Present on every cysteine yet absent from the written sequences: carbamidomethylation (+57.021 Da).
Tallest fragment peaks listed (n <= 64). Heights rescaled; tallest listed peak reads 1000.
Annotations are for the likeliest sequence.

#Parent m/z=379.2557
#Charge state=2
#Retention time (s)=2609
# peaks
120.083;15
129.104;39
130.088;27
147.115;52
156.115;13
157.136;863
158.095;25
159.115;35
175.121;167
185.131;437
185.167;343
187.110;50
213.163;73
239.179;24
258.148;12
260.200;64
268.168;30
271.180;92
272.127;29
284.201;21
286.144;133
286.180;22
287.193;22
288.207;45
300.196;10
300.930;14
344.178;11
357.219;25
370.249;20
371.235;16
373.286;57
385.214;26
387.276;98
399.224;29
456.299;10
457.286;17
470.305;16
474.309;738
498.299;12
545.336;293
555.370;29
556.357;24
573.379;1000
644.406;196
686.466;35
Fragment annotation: 157.14 = a2, 158.10 = y1-NH3, 159.12 = int(VS-CO), 175.12 = y1, 185.13 = b2, 185.17 = int(LV-CO), 187.11 = int(VS), 213.16 = int(LV), 268.17 = int(VSV-H2O), 271.18 = y2-NH3, 284.20 = b3, 286.18 = int(VSV), 287.19 = y5^2+, 288.21 = y2, 300.20 = int(LVS), 370.25 = precursor-H2O^2+, 371.24 = b4, 387.28 = y3, 456.30 = y4-H2O, 457.29 = y4-NH3, 470.31 = b5, 474.31 = y4, 555.37 = y5-H2O, 556.36 = y5-NH3, 573.38 = y5, 686.47 = y6
Likeliest peptide: ALVSVLR (0.99)
Mods: none | Elemental formula: C34H64N10O9 | Precursor mass error: +14.6 ppm | Intensity explained: 80% | Bonds covered: 6 of 6 | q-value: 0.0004 | Observed mass: 756.497 Da | Order not fixed by the main ion series: none

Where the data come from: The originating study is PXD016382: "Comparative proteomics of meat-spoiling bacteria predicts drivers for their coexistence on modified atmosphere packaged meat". Sample conditions: material: bacterial cells; medium: meat simulation medium; time: exponential growth phase. For digestion, trypsin was used. Fragmentation by HCD; spectra measured on Q Exactive HF-X.